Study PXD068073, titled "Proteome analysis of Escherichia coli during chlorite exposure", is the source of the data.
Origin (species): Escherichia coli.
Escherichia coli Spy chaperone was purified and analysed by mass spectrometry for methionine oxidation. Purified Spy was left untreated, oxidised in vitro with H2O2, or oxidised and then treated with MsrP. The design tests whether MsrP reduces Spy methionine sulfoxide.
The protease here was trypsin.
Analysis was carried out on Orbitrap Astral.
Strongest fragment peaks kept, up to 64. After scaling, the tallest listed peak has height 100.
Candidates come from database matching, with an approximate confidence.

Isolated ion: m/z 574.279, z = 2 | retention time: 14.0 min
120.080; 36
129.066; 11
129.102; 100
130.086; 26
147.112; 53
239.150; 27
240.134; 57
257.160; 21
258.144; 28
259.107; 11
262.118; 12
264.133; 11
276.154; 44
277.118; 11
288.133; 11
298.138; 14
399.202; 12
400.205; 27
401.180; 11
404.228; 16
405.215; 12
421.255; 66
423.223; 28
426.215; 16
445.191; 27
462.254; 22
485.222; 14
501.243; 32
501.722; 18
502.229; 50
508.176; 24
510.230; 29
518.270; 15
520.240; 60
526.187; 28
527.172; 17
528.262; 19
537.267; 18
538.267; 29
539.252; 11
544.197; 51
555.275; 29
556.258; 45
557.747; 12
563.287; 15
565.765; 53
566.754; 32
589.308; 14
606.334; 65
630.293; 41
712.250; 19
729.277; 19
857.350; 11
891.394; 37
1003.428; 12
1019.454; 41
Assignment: KQFNANFEK with a sodium ion in place of a proton (+21.982 Da) (unlocalised)
Estimated confidence: probable, 90%
Source protein: Periplasmic chaperone Spy (spy, Q8XDZ4)
Location: 136-144
Organism: Escherichia coli
Identified fragments:
120.080; 36 imm F
129.066; 11 unknown
129.102; 100 y1-18
130.086; 26 y1-17
147.112; 53 y1
239.150; 27 b2-18
240.134; 57 b2-17
257.160; 21 b2
258.144; 28 unknown
259.107; 11 unknown
262.118; 12 unknown
264.133; 11 unknown
276.154; 44 unknown
277.118; 11 unknown
288.133; 11 unknown
298.138; 14 y2
399.202; 12 unknown
400.205; 27 unknown
401.180; 11 unknown
404.228; 16 b3
405.215; 12 unknown
421.255; 66 unknown
423.223; 28 unknown
426.215; 16 unknown
445.191; 27 unknown
462.254; 22 unknown
485.222; 14 unknown
501.243; 32 b4-17
501.722; 18 y8-17^2
502.229; 50 unknown
508.176; 24 unknown
510.230; 29 y8^2
518.270; 15 b4
520.240; 60 unknown
526.187; 28 unknown
527.172; 17 unknown
528.262; 19 unknown
537.267; 18 unknown
538.267; 29 unknown
539.252; 11 unknown
544.197; 51 unknown
555.275; 29 unknown
556.258; 45 unknown
557.747; 12 unknown
563.287; 15 unknown
565.765; 53 precursor-17^2
566.754; 32 unknown
589.308; 14 b5
606.334; 65 unknown
630.293; 41 unknown
712.250; 19 unknown
729.277; 19 unknown
857.350; 11 unknown
891.394; 37 y7
1003.428; 12 unknown
1019.454; 41 y8